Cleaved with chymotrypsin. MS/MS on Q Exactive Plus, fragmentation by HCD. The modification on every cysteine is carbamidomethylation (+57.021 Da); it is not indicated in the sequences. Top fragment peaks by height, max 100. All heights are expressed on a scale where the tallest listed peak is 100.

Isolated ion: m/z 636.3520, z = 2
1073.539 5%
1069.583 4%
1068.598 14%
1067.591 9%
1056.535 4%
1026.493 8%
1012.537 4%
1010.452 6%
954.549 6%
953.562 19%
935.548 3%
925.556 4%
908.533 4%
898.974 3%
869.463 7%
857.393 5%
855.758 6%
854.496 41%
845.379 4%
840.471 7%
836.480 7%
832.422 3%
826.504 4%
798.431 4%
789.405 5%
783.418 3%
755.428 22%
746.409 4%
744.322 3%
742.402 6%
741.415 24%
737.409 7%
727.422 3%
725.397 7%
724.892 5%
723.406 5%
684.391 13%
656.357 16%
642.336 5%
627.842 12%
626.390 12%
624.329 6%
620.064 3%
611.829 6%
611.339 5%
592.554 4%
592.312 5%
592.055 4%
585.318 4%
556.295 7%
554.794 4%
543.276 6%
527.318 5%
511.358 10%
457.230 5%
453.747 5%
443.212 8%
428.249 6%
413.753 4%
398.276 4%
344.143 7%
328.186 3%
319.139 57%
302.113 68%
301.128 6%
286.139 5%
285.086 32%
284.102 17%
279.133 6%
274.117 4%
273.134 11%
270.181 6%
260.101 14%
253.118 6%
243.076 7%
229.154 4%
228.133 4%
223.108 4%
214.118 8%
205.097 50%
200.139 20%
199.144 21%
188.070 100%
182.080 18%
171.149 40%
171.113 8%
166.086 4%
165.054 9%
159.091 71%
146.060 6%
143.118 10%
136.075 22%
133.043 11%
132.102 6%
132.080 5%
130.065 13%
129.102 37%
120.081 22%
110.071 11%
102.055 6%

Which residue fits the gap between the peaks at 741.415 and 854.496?
The gap is 113.081, which matches leucine or isoleucine (L/I), residue mass 113.084.

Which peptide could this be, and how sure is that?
{"VVAKLDDLVNW": "high, 99%"}

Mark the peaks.
imm(W) (159.091), a2 (171.149), b2 (199.144), y1 (205.097), b3 (270.181), y2-H2O (301.128), y2-NH3 (302.113), y2 (319.139), DLV internal (328.186), LDD internal (344.143), b4 (398.276), AKLD internal (428.249), DDLV internal (443.212), LDDL internal (457.230), b5 (511.358), b6 (626.390), p-NH3^2+ (627.842), b7-H2O (723.406), b7 (741.415), y6-NH3 (744.322), a8 (826.504), b8-H2O (836.480), b8 (854.496), b9-H2O (935.548), b9 (953.562), y9-NH3 (1056.535)

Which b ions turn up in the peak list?
b2, b3, b4, b5, b6, b7, b8 and b9.

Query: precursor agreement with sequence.
The theoretical value, m/z 636.3533, yields a relative error of -2.1 ppm.

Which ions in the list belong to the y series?
y1 and y2.

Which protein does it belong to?
NADH dehydrogenase [ubiquinone] iron-sulfur protein 7, mitochondrial (NDUFS7, O75251), residues 63 to 73.